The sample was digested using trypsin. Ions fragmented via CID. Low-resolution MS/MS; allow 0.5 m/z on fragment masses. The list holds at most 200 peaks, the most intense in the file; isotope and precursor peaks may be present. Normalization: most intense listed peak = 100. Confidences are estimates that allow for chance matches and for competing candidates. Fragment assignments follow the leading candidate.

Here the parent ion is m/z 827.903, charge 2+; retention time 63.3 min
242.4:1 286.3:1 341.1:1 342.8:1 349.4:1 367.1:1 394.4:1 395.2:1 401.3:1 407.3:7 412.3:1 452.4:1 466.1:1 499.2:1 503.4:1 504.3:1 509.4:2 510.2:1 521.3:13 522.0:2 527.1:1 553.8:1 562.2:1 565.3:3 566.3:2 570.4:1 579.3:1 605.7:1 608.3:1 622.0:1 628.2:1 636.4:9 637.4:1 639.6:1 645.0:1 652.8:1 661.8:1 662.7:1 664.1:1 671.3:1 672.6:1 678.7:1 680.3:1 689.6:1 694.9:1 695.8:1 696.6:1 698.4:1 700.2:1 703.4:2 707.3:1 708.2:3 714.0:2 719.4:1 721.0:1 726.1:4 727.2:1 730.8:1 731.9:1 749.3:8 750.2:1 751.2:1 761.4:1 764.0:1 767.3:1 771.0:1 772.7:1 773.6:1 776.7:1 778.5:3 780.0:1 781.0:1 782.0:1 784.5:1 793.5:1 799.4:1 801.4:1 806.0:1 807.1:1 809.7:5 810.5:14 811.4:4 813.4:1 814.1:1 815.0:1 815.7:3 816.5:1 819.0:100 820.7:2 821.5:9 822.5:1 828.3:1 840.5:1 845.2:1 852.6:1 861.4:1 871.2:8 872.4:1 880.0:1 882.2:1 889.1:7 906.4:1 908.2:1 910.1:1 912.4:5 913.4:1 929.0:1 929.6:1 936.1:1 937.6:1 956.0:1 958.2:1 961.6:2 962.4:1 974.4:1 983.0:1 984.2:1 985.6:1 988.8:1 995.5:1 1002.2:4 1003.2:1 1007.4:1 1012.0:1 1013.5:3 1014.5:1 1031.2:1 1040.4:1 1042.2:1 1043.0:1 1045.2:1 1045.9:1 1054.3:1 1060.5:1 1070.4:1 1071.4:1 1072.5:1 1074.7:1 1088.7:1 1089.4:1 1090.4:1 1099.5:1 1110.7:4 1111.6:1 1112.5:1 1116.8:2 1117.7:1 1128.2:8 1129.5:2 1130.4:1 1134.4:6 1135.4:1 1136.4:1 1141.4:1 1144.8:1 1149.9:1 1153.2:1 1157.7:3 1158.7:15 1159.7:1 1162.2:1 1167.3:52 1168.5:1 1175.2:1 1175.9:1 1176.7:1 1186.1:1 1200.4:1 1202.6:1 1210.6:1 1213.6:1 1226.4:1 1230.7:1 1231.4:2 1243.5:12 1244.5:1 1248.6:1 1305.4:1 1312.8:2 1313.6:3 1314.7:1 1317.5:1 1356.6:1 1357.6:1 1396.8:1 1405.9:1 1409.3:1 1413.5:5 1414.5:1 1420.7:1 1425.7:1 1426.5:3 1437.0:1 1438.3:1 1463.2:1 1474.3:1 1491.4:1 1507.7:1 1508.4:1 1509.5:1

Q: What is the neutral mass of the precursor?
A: 1653.791 Da; that is (m/z − 1.00728) times 2.

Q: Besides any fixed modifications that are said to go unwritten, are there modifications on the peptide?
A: Nope.

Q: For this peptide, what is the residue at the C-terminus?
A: K, that is, lysine.

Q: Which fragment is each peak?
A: y3 = 407.3, y4 = 521.3, y5 = 636.4, y5 13C = 637.4, b7-17 = 726.1, b7-17 13C = 727.2, y6 = 749.3, y6 13C = 750.2, precursor-18^2+ = 819.0, y7 = 912.4, y7 13C = 913.4, y8 = 1013.5, y8 13C = 1014.5, y9-18 = 1110.7, y9-18 13C = 1111.6, y9 = 1128.2, b10 = 1134.4, b10 13C = 1135.4, b11-17 = 1231.4, y10 = 1243.5, y10 13C = 1244.5, y12 = 1413.5, y12 13C = 1414.5

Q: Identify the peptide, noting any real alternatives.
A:
#1 QLGLDDTYLDNPYK (firm)

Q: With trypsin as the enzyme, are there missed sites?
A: No site was missed.

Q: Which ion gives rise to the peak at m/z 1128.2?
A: Identity of m/z 1128.2: y9 - the last 9 residues (DTYLDNPYK), charge 1+.

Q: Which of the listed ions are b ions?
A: b10.